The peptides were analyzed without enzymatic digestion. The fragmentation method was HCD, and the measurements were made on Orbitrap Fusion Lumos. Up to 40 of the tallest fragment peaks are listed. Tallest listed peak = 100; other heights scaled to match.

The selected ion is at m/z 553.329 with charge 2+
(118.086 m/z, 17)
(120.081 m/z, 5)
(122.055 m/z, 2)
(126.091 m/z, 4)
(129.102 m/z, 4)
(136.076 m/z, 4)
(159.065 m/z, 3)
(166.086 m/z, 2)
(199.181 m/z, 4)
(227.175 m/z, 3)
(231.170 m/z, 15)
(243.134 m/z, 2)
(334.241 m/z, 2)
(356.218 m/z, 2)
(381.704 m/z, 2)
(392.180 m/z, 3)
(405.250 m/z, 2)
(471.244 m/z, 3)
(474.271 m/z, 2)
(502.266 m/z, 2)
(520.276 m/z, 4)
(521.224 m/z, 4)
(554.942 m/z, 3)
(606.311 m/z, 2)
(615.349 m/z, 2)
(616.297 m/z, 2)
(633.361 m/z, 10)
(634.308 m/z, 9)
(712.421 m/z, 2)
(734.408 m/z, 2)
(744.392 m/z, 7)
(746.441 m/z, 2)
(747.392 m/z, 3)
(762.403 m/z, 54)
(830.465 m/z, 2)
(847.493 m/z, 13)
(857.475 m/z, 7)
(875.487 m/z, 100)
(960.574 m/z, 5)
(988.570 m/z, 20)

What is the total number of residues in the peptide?
The peptide is 9 residues long.

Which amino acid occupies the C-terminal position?
The residue is valine (V).

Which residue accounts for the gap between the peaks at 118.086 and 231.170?
A gap of 113.084 fits leucine or isoleucine (L/I), residue mass 113.084.

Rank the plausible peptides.
1. KLYDLELIV (99%)

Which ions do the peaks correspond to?
118.086: y1 +V, 231.170: y2 +I, 405.250: b3 +KLY, 520.276: b4 +D, 633.361: b5 +L, 762.403: b6 +E, 381.704: b6^2+, 875.487: b7 +L, 988.570: b8 +I, 502.266: b4-H2O, 615.349: b5-H2O, 744.392: b6-H2O, 857.475: b7-H2O, 734.408: a6, 847.493: a7, 960.574: a8, 199.181: int. LI-CO, 227.175: int. LI, 243.134: int. LE, 356.218: int. LEL, 392.180: int. LYD, 471.244: int. DLEL, 521.224: int. YDLE, 136.076: imm. Y

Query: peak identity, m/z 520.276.
m/z: 520.276 | Ion: b4 | Description: the first 4 residues (KLYD), charge 1+